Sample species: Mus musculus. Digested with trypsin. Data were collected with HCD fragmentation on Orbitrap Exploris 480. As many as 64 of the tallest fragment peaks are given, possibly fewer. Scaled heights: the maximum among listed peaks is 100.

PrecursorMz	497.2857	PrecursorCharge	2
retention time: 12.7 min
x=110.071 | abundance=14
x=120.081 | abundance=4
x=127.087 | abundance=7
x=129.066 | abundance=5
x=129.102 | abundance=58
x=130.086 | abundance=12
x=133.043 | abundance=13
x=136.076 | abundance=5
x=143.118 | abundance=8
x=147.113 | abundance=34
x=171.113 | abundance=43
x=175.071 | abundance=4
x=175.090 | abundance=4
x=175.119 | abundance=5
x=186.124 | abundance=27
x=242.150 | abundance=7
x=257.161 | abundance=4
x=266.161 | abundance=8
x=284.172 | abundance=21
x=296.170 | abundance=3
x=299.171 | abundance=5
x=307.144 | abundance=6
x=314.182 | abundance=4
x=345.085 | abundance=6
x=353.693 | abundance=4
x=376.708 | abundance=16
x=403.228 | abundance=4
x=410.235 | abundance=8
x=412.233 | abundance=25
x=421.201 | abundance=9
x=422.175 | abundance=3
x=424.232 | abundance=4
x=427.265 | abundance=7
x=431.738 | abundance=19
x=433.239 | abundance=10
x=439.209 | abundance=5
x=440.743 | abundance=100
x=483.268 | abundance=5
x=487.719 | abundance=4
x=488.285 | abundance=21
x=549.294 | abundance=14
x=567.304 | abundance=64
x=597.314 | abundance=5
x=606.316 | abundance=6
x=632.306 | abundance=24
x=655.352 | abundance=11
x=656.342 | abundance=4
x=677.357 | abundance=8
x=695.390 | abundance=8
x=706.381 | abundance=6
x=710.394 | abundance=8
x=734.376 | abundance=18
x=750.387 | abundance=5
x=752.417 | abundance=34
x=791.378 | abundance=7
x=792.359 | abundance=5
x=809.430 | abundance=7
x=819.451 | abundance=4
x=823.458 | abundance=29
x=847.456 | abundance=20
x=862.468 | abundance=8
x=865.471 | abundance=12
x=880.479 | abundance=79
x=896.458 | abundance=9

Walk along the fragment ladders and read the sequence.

Precursor m/z 497.2857 at 2+ works out to 992.557 Da neutral mass.

For the y series, read from the C-terminus and start from water plus a proton (19.018):
y1 147.113: +128.095 = K
y2 284.172: +137.059 = H
y4 567.304: +283.132 = a gap that could be P + W
y6 752.417: +185.113 = a gap that could be G + K
y7 823.458: +71.041 = A
y8 880.479: +57.021 = G
From the last y ion up to MH+: 113.09 = L/I

Stepping through the b ions from the N-terminus, beginning from a proton (1.007):
b2 171.113: +170.106 = a gap that could be A + V, or G + L/I
b3 242.150: +71.037 = A
b4 299.171: +57.021 = G
b5 427.265: +128.094 = K
b7 710.394: +283.129 = a gap that could be P + W
b8 847.456: +137.062 = H
Subtracting water and the last b ion from MH+: 128.10 = K

That gives LGAGK[283.129]HK; these steps do not settle the rest. Read L as L or I.

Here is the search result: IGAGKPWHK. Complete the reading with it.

283.129 Da is PW, whose residues add up to 283.132.
Peptide mass: 992.556 Da (calculated).

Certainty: secure
Ion assignments: immonium H (110.07), internal GA (129.07), y1-H2O (129.10), y1-NH3 (130.09), a2 (143.12), y1 (147.11), b2 (171.11), internal GK (186.12), b3 (242.15), internal AGK (257.16), y2-H2O (266.16), y2 (284.17), b4 (299.17), internal GAGK (314.18), b5-NH3 (410.24), y7++ (412.23), internal PWH (421.20), b8++ (424.23), b5 (427.27), y8++ (440.74), parent-H2O++ (488.29), y4-H2O (549.29), y4 (567.30), b7 (710.39), y6 (752.42), y7 (823.46), b8 (847.46), y8 (880.48)